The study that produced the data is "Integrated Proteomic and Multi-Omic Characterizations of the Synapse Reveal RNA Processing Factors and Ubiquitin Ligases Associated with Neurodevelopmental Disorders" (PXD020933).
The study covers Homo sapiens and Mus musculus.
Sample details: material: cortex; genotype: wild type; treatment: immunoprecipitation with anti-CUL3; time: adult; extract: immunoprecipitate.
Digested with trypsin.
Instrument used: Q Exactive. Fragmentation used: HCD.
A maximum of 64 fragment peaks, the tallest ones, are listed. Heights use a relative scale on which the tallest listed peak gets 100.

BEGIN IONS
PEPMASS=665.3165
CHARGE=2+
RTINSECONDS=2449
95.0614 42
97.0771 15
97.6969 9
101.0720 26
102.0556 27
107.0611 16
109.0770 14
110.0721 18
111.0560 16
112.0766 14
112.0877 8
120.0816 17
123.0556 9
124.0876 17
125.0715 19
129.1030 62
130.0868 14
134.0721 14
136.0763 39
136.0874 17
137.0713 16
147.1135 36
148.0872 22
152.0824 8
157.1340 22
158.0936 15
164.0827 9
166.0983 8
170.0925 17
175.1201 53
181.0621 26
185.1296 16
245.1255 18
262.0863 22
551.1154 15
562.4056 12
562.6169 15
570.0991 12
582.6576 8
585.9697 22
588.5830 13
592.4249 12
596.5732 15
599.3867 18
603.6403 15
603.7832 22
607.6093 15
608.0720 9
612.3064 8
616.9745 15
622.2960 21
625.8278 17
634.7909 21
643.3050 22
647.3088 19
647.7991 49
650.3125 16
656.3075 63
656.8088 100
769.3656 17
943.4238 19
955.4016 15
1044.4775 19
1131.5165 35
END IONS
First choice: (ac)-RSTSSFSC(cam)LSR (high)
Calculated monoisotopic mass: 1328.6143 Da; Error: +3.1 ppm; Protein: Keratin, type II cytoskeletal 2 epidermal (KRT2, P35908); Position in protein: 35-45; Precursor neutral mass: 1328.618 Da; Order not shown by the fragments: S7-C8, L9-S10
Peak identities: 656.8088 (p-NH3++) | 656.3075 (p-H2O++) | 175.1201 (y1) | 1131.5165 (y10) | 622.2960 (y5) | 943.4238 (y8) | 1044.4775 (y9) | 245.1255 (y2-NH3) | 120.0816 (imm(F)) | 769.3656 (y6) | 955.4016 (b8) | 158.0936 (y1-NH3) | 112.0877 (imm(R-NH3))